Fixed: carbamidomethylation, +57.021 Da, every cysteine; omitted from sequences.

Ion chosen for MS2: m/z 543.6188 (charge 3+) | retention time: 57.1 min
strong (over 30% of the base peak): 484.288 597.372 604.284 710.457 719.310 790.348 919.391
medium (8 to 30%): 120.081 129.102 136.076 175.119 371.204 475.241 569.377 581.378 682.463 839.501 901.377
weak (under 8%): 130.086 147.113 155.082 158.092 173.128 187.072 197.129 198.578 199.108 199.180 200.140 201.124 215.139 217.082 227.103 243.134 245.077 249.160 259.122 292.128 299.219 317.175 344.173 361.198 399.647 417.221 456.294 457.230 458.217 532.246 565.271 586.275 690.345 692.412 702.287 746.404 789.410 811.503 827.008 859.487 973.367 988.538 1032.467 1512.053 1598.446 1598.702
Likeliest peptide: RVDLLLEADENWR
Confidence in the match: 0.99
Also possible: none
Molecular formula: C71H113N21O23
Error: +1.7 ppm
Cleavages seen: 10 of 12
Species: Schistosoma mansoni
Observed mass: 1627.835 Da
Residues whose order the peaks leave open: R1-D3
Annotated peaks:
120.081	b2-NH3^2+
158.092	y1-NH3
175.119	y1
187.072	int(AD)
215.139	int(LE-CO)
217.082	int(DE-CO)
243.134	int(LE)
245.077	int(DE)
344.173	y2-NH3
361.198	y2
371.204	b3
456.294	a4
457.230	y3-H2O
458.217	y3-NH3
475.241	y3
484.288	b4
569.377	a5
586.275	y4-H2O
597.372	b5
604.284	y4
682.463	a6
702.287	y5-NH3
710.457	b6
719.310	y5
790.348	y6
811.503	a7
839.501	b7
901.377	y7-H2O
919.391	y7
1032.467	y8

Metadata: Species sampled: Schistosoma mansoni. Experimental condition: material: esophageal fragment; time: adult, 45 days after mouse infection. The protease used was trypsin.